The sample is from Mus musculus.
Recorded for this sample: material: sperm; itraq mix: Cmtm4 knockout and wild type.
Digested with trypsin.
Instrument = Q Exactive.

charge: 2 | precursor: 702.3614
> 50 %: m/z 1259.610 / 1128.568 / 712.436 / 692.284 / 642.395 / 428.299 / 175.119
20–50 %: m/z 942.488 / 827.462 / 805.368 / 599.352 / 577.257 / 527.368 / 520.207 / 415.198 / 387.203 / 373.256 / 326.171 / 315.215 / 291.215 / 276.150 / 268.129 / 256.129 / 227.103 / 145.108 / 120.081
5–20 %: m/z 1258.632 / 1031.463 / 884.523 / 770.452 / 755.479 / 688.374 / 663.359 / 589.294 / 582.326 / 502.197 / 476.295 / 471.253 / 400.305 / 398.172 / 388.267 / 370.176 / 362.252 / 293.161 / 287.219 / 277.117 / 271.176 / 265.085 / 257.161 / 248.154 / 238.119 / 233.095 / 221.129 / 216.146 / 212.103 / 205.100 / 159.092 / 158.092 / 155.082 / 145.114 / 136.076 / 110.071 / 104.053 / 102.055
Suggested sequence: [iTRAQ4plex]-MWDDLPEVVR
Reliability: confident, 99%
Error: +3.3 ppm; Bond coverage: 7 of 9; Protein: D-beta-hydroxybutyrate dehydrogenase, mitochondrial (Bdh1, Q80XN0); Residues: 260-269; Protein's organism: Mus musculus
Fragment matches: E immonium at 102.06, M immonium at 104.05, intact tag at 145.11, y1-17 at 158.09, W immonium at 159.09, y1 at 175.12, a1 at 248.15, y2-17 at 257.16, b1 at 276.15, internal-DLP at 326.17, y3 at 373.26, b3 at 577.26, y5-17 at 582.33, y5 at 599.35, b4 at 692.28, y6 at 712.44, b5 at 805.37, y7 at 827.46, y8 at 942.49, b7 at 1031.46, y9 at 1128.57